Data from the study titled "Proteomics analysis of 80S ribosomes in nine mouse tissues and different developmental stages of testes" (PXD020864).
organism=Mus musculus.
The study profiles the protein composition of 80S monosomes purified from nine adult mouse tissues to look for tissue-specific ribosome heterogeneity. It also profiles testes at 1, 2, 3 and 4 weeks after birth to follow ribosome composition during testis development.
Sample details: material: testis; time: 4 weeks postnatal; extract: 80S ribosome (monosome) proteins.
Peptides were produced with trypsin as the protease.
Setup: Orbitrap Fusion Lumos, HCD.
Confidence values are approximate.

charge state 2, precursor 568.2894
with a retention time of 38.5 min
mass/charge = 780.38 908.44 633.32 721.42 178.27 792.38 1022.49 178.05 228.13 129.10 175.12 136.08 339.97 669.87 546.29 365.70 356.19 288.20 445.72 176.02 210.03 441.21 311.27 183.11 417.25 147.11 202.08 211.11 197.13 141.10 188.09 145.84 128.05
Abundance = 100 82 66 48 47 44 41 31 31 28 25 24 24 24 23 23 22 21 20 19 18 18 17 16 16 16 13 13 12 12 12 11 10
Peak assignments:
* 175.12 = y1
* 288.20 = y2
* 417.25 = y3
* 546.29 = y4
* 633.32 = y5
* 780.38 = y6
* 908.44 = y7
* 1022.49 = y8
* 228.13 = b2
* 356.19 = b3
* 445.72 = y7-H2O^2
* 211.11 = b2-NH3
Top hit: INQFSEEIR
Est. probability: 0.99
Molecular formula: C49H78N14O17
Error: -2.4 ppm
Matched intensity: 50%
Bond coverage: 8 of 8
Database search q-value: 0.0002
Protein match: Intraflagellar transport protein 74 homolog (Ift74, Q8BKE9)
Protein positions: 333-341
Protein's organism: Mus musculus
Precursor neutral mass: 1134.564 Da